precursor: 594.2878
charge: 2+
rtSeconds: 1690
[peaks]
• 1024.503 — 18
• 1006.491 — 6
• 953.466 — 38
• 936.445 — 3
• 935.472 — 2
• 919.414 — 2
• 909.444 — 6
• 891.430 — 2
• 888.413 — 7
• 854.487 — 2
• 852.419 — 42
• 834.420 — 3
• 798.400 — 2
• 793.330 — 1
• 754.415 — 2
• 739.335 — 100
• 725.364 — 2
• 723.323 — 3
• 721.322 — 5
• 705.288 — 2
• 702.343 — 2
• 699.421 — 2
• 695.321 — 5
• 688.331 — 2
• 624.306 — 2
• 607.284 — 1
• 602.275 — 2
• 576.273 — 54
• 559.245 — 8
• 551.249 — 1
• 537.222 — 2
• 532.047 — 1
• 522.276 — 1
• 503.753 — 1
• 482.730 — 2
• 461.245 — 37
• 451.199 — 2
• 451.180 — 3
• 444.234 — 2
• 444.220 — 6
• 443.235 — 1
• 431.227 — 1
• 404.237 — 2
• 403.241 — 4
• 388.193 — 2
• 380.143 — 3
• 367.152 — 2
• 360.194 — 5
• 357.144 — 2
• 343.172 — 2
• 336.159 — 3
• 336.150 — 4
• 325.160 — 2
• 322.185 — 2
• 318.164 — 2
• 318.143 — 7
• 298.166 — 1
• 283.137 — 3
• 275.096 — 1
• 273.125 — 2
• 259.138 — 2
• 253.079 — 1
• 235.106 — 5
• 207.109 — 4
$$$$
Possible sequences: {"YATLYDTANR": 0.99}
PTMs: none; Formula: C52H78N14O18; Calculated monoisotopic mass: 1186.5619 Da; Precursor error: -0.7 ppm; Bond coverage: 7 of 9; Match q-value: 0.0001
Peak annotations:
ion	m/z
a2	207.109
b2	235.106
b3-H2O	318.143
y3-NH3	343.172
y3	360.194
internal YDT	380.143
b4-H2O	431.227
y4-H2O	443.235
y4-NH3	444.220
internal YDTA	451.180
y4	461.245
y9-H2O^2	503.753
y5-NH3	559.245
y5	576.273
y6-H2O	721.322
y6	739.335
y7	852.419
y8-NH3	936.445
y8	953.466
y9-H2O	1006.491
y9	1024.503

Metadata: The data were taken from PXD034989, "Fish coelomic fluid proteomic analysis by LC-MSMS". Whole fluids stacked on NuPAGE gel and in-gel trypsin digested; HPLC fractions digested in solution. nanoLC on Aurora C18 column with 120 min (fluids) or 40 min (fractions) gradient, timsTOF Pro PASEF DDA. Digestion: trypsin. Acquisition was done on timsTOF Pro.